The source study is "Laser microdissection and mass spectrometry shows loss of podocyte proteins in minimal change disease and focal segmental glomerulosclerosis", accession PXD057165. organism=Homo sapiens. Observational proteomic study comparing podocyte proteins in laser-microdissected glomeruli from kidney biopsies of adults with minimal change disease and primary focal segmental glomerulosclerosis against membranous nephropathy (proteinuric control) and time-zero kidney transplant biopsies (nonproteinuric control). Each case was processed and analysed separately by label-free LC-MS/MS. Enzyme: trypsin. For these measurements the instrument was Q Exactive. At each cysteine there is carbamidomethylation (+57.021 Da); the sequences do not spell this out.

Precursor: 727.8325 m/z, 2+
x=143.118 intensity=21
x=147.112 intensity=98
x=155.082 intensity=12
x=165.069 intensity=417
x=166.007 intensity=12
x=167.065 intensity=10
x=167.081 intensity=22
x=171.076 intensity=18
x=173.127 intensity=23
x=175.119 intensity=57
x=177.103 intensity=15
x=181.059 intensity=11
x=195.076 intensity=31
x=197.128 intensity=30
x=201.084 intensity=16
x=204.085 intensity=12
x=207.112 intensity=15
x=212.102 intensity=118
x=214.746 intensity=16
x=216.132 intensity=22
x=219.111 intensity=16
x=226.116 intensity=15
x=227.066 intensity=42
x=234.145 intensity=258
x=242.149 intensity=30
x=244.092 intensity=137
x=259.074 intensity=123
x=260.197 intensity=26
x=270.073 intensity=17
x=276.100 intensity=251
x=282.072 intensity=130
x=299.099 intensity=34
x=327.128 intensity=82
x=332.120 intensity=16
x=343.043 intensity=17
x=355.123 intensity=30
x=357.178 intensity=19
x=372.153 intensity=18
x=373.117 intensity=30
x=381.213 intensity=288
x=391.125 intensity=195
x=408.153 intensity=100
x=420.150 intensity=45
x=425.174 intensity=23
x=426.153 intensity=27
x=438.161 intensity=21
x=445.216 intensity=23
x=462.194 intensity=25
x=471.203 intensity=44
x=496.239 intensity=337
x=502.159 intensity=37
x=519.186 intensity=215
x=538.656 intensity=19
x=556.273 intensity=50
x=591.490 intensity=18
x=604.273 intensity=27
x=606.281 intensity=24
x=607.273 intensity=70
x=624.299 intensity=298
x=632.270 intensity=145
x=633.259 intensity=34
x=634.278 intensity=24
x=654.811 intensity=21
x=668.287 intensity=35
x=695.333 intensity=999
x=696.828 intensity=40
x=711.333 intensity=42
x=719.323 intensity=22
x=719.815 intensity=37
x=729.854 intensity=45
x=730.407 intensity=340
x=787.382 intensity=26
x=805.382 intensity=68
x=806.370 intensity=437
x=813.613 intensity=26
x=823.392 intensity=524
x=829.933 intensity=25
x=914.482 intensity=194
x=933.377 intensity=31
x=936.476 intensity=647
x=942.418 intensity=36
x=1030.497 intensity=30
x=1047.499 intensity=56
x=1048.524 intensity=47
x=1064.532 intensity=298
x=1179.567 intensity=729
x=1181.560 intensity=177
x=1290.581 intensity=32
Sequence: M[+15.9949]QDQLQAQDFSK
Estimated confidence: 99%
PTMs: oxidation on M1; Elemental formula: C60H95N17O23S; Mass error: -0.2 ppm; Explained intensity: 71%; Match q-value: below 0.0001; Species: Homo sapiens; Precursor neutral mass: 1453.650 Da
Interpreted peaks:
147.11 y1
212.10 b2-CH4SO
216.13 y2-H2O
234.15 y2
242.15 int. QL
244.09 int. QD
259.07 b2-NH3
276.10 b2
327.13 b3-CH4SO
357.18 int. DQL
372.15 int. QDQ
373.12 b3-H2O
381.21 y3
391.13 b3
462.19 int. AQDF
496.24 y4
502.16 b4-NH3
519.19 b4
604.27 a5
606.28 y5-H2O
607.27 y5-NH3
624.30 y5
632.27 b5
695.33 y6
719.32 prec-NH3++
805.38 y7-H2O
806.37 y7-NH3
823.39 y7
936.48 y8
1047.50 y9-NH3
1064.53 y9
1179.57 y10
1290.58 y11-NH3